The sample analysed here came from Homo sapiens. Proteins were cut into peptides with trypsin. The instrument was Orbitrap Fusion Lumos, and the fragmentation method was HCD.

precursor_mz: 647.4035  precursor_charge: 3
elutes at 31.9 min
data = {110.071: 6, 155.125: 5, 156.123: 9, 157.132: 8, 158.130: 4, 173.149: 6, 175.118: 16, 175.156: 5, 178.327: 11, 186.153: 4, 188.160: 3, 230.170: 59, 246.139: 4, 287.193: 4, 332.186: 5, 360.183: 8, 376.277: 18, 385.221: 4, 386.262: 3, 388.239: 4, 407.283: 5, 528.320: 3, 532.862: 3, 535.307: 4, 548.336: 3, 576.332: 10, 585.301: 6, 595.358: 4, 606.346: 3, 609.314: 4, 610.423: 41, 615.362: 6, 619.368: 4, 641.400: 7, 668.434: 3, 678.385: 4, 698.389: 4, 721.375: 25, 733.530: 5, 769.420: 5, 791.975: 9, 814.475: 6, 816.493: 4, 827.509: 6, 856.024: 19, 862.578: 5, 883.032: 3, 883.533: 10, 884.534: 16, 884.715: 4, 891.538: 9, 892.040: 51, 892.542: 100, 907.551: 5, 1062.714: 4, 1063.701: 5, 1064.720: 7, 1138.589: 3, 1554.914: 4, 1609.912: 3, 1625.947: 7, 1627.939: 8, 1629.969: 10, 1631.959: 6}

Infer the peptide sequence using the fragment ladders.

For the precursor at m/z 647.4035 in charge state 3+, the neutral mass is 1939.189 Da.

Take water plus a proton (19.018) as the start and read the y series from the C-terminus:
y1 376.277: +357.259 = K(+229.16)
y2 733.530: +357.253 = K(+229.16)
y3 862.578: +129.048 = E
Difference between MH+ and the last y ion: 1077.62 = a gap (residues unknown)

b series, N-terminal end first, starting from the mass of a proton (1.007):
b1 287.193: +286.186 = G with the terminal +229.16
b2 388.239: +101.046 = T
b3 535.307: +147.068 = F
b4 606.346: +71.039 = A
b5 721.375: +115.029 = D

The complement of y 862.578 lies 357.25 from b 721.375: K(+229.16)

The peptide (tmt)-GTFADK(tmt)EK(tmt)K(tmt) is the match, with a theoretical mass of 1939.191 Da.

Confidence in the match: near certain
Labelled peaks:
- intact tag, 230.170
- b1, 287.193
- y1, 376.277
- b2, 388.239
- b3, 535.307
- b4, 606.346
- y4 2+, 610.423
- precursor-H2O 3+, 641.400
- b5, 721.375
- y2, 733.530
- y8 2+, 827.509
- y3, 862.578